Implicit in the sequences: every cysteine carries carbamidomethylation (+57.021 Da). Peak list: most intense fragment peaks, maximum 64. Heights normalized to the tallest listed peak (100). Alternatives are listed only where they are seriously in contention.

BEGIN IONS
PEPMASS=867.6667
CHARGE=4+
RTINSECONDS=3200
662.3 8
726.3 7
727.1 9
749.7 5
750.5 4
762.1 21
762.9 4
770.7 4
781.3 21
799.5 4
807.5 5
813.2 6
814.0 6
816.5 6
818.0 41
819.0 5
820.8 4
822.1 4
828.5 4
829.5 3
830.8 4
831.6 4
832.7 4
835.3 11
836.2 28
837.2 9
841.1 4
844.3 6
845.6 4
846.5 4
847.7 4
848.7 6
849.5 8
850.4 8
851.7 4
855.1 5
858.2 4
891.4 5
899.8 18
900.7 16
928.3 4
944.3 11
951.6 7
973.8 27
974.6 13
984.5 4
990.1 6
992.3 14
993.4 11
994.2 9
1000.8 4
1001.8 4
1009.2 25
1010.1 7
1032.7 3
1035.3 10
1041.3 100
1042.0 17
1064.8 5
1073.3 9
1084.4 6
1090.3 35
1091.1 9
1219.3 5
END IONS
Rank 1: SLFPGHPHSAYEQAFQGDESVRIDAMDVHVK
Probability correct: 0.99
Mods: none; Elemental formula: C153H227N43O48S; Calculated monoisotopic mass: 3466.6364 Da; Explained intensity: 43%; Cleavages seen: 7 of 30; Species: Rattus norvegicus; Order not shown by the fragments: S1-L2, F3-E12, G17-D24, A25-K31
Fragment annotation: 662.3 (b12^2), 762.1 (b14^2), 799.5 (y7), 835.3 (b15^2), 836.2 (y15^2), 899.8 (b16^2 or y16^2), 973.8 (y17^2), 1009.2 (y18^2), 1041.3 (y28^3 or b19-H2O^2), 1073.3 (y19^2), 1090.3 (y29^3)

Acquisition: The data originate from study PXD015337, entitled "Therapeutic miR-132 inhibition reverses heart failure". Source organism: Rattus norvegicus. Neonatal rat cardiomyocytes were transfected with pre-miR-132 or a negative control miRNA to study how miR-132 overexpression changes the membrane proteome. The proteomic data support a larger study of antimiR-132 as a heart failure therapy. Experimental condition: material: neonatal rat cardiomyocytes, membrane protein fraction. Proteins were subjected to digestion with trypsin. Measured on Orbitrap Fusion Lumos. MS2 resolution: low (0.5 m/z tolerance).